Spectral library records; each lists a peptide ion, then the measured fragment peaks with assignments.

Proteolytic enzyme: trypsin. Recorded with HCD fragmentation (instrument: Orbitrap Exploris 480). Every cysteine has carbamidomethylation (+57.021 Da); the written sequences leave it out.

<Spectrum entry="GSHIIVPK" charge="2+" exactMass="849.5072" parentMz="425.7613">
<mz>101.071 101.107 102.055 110.071 129.102 130.086 136.076 147.113 156.077 159.113 169.098 169.134 171.077 173.128 175.119 182.044 185.165 187.108 189.066 197.128 199.071 201.123 226.155 232.141 235.119 244.165 251.150 253.129 264.110 279.169 282.119 311.136 316.179 339.131 341.183 343.232 345.213 353.734 361.202 395.203 408.237 411.224 416.246 416.743 417.228 435.236 456.318 460.270 469.278 508.288 530.329 546.255 557.331 569.405 579.362 597.372 602.815 607.357 624.347 685.424 686.326 712.437 721.399 843.438</mz>
<ab>5 10 6 69 100 12 19 32 13 19 5 5 6 24 16 11 7 9 9 8 5 5 19 5 12 54 5 22 5 5 20 6 6 5 8 5 12 15 19 18 5 6 8 17 11 9 6 7 13 26 6 6 27 8 6 6 7 18 15 6 5 6 45 5</ab>
<ann>"" "immonium K" "" "immonium H" "y1-H2O" "y1-NH3" "" "y1" "" "" "" "" "" "" "" "" "" "" "" "" "" "" "y2-H2O" "" "" "y2" "" "" "b3-H2O" "" "b3" "" "" "" "" "y3" "" "y6++" "" "b4" "" "" "" "" "" "" "y4" "" "" "b5" "" "" "" "y5" "a6" "" "" "b6" "" "" "" "" "" ""</ann>
</Spectrum>
P(correct): 0.99

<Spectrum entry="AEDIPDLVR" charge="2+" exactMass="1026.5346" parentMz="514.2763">
<mz>101.071 102.055 104.053 110.071 120.081 129.102 130.086 136.076 143.118 147.113 155.081 157.133 166.086 169.133 171.112 173.092 175.119 183.149 185.164 190.083 197.128 201.087 201.122 213.086 213.159 217.136 229.117 235.107 244.129 245.076 300.181 301.114 312.154 316.113 387.271 401.203 429.197 458.185 502.298 516.313 555.233 582.327 587.371 599.350 615.382 666.846 668.318 672.365 702.404 712.436 723.390 728.469 763.356 783.342 799.419 814.436 815.442 816.445 827.460 831.366 914.372 928.469 929.528 930.444</mz>
<ab>2 9 2 3 12 8 2 8 4 5 6 2 5 10 2 28 11 5 22 3 3 27 13 2 6 5 2 3 2 6 4 6 2 61 12 10 2 4 3 7 3 3 2 100 12 7 2 4 2 12 2 6 2 8 2 2 2 22 37 4 2 2 5 2</ab>
<ann>"" "immonium E" "" "" "" "" "" "" "" "" "" "" "" "" "" "a2" "y1" "" "" "" "" "b2" "int. DI-CO" "int. PD" "" "" "int. DI" "" "" "int. ED" "y5++" "" "" "b3" "y3" "a4" "b4" "" "y4" "" "" "y5-NH3" "" "y5" "" "" "" "" "" "y6" "" "" "" "" "" "" "" "" "y7" "" "" "" "" ""</ann>
</Spectrum>
P(correct): 0.99

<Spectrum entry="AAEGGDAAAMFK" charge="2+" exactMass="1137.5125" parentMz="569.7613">
<mz>101.071 102.055 110.071 115.087 120.081 129.066 129.102 130.086 136.076 143.081 147.113 169.097 173.092 175.118 200.103 201.086 202.082 208.108 214.119 218.151 235.144 249.159 271.140 272.124 277.154 294.182 316.166 316.673 317.180 341.108 352.192 378.179 412.145 425.222 439.230 471.217 493.207 494.218 496.258 515.264 542.272 552.254 561.305 567.295 622.249 632.341 638.335 693.285 703.380 720.407 753.355 764.324 765.317 810.385 813.424 814.415 831.435 848.895 867.402 877.406 944.526 978.438 988.440 996.443</mz>
<ab>32 17 22 45 12 8 27 11 73 60 25 7 10 6 19 11 6 18 14 7 16 33 11 7 13 12 8 7 6 8 15 16 6 9 7 7 21 7 12 8 19 6 13 14 30 41 12 77 27 8 7 100 24 14 11 11 71 10 46 34 11 7 7 21</ab>
<ann>"" "immonium E" "" "a2" "immonium F" "" "y1-H2O" "y1-NH3" "" "b2" "y1" "" "" "" "" "" "" "" "int. AAA" "" "" "" "" "b3" "y2-NH3" "y2" "" "" "" "" "" "" "" "y3" "" "" "" "" "y4" "" "" "" "" "y5" "" "" "y6" "" "" "" "y7" "" "" "y8" "" "" "" "" "y9" "" "" "y10-H2O" "" "y10"</ann>
</Spectrum>
P(correct): 0.99

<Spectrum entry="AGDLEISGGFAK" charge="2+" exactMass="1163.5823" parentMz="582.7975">
<mz>101.071 102.054 110.071 120.081 129.066 129.102 130.086 136.075 143.117 147.112 157.133 171.112 172.107 175.119 181.096 185.128 187.072 187.144 201.123 215.139 218.149 229.117 240.135 243.133 244.092 256.164 286.138 312.157 328.115 329.181 355.123 357.176 358.160 365.215 373.134 373.218 415.183 420.187 422.246 440.216 458.224 468.207 479.260 486.218 527.295 566.291 599.315 651.342 674.346 679.375 761.376 790.407 791.398 808.417 865.413 874.484 879.455 890.441 908.446 921.501 979.481 1036.530 1093.545 1094.563</mz>
<ab>11 5 15 21 22 21 7 20 14 15 13 5 6 18 5 13 4 7 20 9 15 9 4 17 97 7 8 4 4 34 8 13 8 6 6 4 6 6 5 4 10 8 25 20 5 84 4 5 4 95 11 17 5 100 4 7 4 5 8 22 9 9 8 4</ab>
<ann>"a2" "immonium E" "" "immonium F" "b2" "y1-H2O" "y1-NH3" "" "" "y1" "" "" "" "" "" "" "" "" "y2-NH3" "int. LE-CO" "y2" "int. DL" "" "int. LE" "b3" "" "int. GDL" "" "" "a4" "" "b4" "int. DLE" "y3" "" "" "int. GDLE" "" "" "" "a5" "b5-H2O" "y5" "b5" "" "y6" "" "" "" "y7" "" "y8-H2O" "y8-NH3" "y8" "" "" "" "" "" "y9" "" "y10" "y11" ""</ann>
</Spectrum>
P(correct): 0.99

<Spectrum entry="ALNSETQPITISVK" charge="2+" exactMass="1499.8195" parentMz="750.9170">
<mz>101.071 102.055 129.066 129.102 130.086 147.113 157.133 174.087 185.128 202.082 212.102 214.155 228.134 230.113 246.181 258.109 275.135 276.166 299.171 313.113 331.125 333.213 359.170 368.194 386.204 393.249 432.171 446.298 497.235 506.240 515.244 540.318 547.344 588.281 598.279 605.308 622.812 637.375 650.349 666.357 726.343 727.324 733.404 734.384 742.365 744.348 757.481 765.425 866.470 868.514 885.540 953.503 986.587 988.497 1047.422 1097.621 1115.629 1116.580 1117.551 1202.661 1217.610 1226.570 1299.681 1316.701</mz>
<ab>5 6 5 12 6 19 46 5 35 17 6 5 6 5 7 8 5 35 17 5 7 28 10 5 5 8 5 9 8 16 6 7 21 6 5 10 5 8 5 11 5 5 13 11 7 5 100 7 12 13 20 28 64 5 8 5 24 34 6 30 6 17 5 20</ab>
<ann>"immonium Q" "immonium E" "" "y1-H2O" "y1-NH3" "y1" "a2" "int. NS-CO" "b2" "int. NS" "int. TQ-H2O" "" "int. LN" "int. TQ" "y2" "" "" "" "b3" "int. NSE-H2O" "int. NSE" "y3" "" "b4-H2O" "b4" "" "int. NSET" "y4" "b5-H2O" "" "b5" "" "y5" "" "b6-H2O" "" "" "" "" "" "b7-H2O" "b7-NH3" "" "" "" "b7" "y7" "" "" "y8-NH3" "y8" "" "y9" "" "" "y10-H2O" "y10" "" "" "y11" "" "" "y12-NH3" "y12"</ann>
</Spectrum>
P(correct): 0.99

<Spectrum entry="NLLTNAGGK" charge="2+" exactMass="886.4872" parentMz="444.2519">
<mz>101.071 101.107 102.055 110.071 116.070 120.081 129.066 129.102 130.086 136.075 141.102 143.081 147.113 155.118 157.097 159.112 161.092 175.118 183.113 185.164 187.108 187.144 189.087 199.180 200.139 204.134 215.138 216.097 218.150 228.134 232.141 261.156 279.170 297.156 307.165 329.182 332.192 341.015 341.219 345.224 359.028 392.223 416.260 427.227 428.225 429.089 429.205 446.234 461.270 529.274 530.298 537.749 541.301 547.283 574.354 642.358 659.351 660.367 673.423 689.315 716.389 760.455 773.450 783.434</mz>
<ab>9 2 2 6 2 7 6 25 11 4 6 2 14 10 2 5 3 5 16 5 2 2 2 3 100 3 2 3 2 25 2 11 2 2 2 3 8 4 8 2 12 2 3 4 5 2 4 10 2 2 3 2 3 50 12 5 4 82 3 2 5 7 3 14</ab>
<ann>"" "immonium K" "" "" "" "" "" "y1-H2O" "y1-NH3" "" "" "" "y1" "" "" "" "" "" "" "" "y2-NH3" "int. LT-CO" "" "" "a2" "y2" "int. LT" "" "" "b2" "" "y3" "" "" "" "int. LTN" "y4" "" "b3" "" "" "" "" "" "" "" "y5-NH3" "y5" "" "y6-H2O" "" "" "" "y6" "" "y7-H2O" "" "y7" "" "" "" "" "y8" ""</ann>
</Spectrum>
P(correct): 0.99